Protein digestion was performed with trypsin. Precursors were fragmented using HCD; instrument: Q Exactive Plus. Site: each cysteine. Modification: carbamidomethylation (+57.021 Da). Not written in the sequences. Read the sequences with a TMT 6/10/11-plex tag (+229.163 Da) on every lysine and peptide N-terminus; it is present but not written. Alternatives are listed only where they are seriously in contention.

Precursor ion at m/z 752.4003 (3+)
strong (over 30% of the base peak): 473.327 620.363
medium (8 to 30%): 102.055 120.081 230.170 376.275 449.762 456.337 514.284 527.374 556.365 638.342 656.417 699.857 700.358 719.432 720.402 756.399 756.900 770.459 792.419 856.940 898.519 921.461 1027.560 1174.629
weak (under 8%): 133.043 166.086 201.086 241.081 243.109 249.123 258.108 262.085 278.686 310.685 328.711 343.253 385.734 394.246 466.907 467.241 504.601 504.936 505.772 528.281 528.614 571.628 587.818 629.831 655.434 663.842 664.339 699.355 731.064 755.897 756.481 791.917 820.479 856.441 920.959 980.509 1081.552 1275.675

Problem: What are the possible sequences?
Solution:
1. IIAENQEFTCTVM[+15.9949]PK (0.99)

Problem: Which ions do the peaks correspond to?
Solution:
102.055  immonium E
120.081  immonium F
133.043  immonium C(cam)
201.086  internal-AE
230.170  tag ion
243.109  internal-NQ
249.123  internal-FT
258.108  internal-QE
262.085  internal-TC
278.686  y3-64(2+)
310.685  y3(2+)
343.253  b1
376.275  y1
456.337  b2
473.327  y2
527.374  b3
556.365  y3-64
620.363  y3
655.434  y4-64
656.417  b4
719.432  y4
731.064  precursor-64(3+)
756.481  y5-64
770.459  b5
820.479  y5
898.519  b6
980.509  y6
1027.560  b7
1081.552  y7
1174.629  b8
1275.675  b9

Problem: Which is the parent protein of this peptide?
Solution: Threonine--tRNA ligase (thrS, A0ABX6NJM7), residues 127 to 141.

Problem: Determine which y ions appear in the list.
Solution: y1, y2, y3, y4, y5, y6 and y7.

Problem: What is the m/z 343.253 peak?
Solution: It is b1 at m/z 343.253: the first residue (I), charge 1+.